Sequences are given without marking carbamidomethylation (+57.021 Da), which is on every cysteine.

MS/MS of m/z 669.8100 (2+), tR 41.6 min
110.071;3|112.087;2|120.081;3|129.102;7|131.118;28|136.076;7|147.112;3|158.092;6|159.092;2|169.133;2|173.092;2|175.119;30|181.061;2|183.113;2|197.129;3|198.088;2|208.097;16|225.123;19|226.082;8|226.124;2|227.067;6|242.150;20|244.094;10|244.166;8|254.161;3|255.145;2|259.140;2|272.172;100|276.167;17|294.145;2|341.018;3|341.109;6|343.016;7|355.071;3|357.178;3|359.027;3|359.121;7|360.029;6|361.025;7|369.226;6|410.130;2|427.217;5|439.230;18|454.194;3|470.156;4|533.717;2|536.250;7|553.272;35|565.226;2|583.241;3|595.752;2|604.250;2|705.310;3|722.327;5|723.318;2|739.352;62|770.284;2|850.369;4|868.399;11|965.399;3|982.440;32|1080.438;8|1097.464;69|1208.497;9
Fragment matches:
175.119,y1 +R
276.167,y2 +T
439.230,y3 +Y
553.272,y4 +N
739.352,y5 +W
868.399,y6 +E
982.440,y7 +N
1097.464,y8 +D
242.150,b2 +LQ
357.178,b3 +D
158.092,y1-NH3
259.140,y2-NH3
536.250,y4-NH3
722.327,y5-NH3
1080.438,y8-NH3
1208.497,y9-NH3
225.123,b2-NH3
454.194,b4-NH3
583.241,b5-NH3
244.094,internal QD
341.109,internal DNE-H2O
359.121,internal DNE
112.087,imm(R-NH3)
136.076,imm(Y)
159.092,imm(W)
ID: LQDNEWNYTR
Estimated confidence: 0.99
Elemental formula: C58H83N17O20
Precursor mass error: +4.0 ppm
Bond coverage: 8 of 9
Protein match: Nuclear RNA export factor 2 (NXF2, Q9GZY0)
Neutral mass: 1337.605 Da
Stretches of unproven order: L1-Q2

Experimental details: The biological material was derived from Homo sapiens. Ion dissociation was performed by HCD.